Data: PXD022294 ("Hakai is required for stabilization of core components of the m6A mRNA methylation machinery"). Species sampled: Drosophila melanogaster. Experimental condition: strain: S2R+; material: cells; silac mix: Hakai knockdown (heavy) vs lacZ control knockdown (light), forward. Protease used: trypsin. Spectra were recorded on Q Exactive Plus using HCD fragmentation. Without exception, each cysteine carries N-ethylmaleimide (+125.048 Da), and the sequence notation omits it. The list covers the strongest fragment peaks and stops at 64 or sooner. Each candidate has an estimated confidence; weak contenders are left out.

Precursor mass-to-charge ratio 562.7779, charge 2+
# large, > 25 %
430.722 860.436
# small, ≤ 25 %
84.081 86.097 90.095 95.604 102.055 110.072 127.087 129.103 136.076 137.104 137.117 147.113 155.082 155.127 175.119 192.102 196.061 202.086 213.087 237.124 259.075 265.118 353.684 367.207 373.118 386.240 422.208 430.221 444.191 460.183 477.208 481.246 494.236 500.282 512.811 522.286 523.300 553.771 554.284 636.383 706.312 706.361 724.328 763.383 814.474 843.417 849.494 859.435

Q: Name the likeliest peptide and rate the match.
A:
* YTPGPNQPDK[Label:13C(6)15N(2)] | very strong

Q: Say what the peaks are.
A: 155.127: y1, 367.207: y3, 706.361: y6, 353.684: y6 2+, 763.383: y7, 860.436: y8, 430.722: y8 2+, 481.246: y9 2+, 265.118: b2, 137.117: y1-H2O, 843.417: y8-NH3, 422.208: y8-NH3 2+, 237.124: a2, 553.771: precursor-H2O 2+, 127.087: internal PG-CO, 155.082: internal PG, 213.087: internal PD, 494.236: internal PGPNQ, 136.076: immonium Y

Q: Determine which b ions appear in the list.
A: b2.

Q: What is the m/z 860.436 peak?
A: The annotation at m/z 860.436 is y8, which stands for the last 8 residues (PGPNQPDK), charge 1+.

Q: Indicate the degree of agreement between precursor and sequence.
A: Calc. m/z 562.7767, error +2.1 ppm.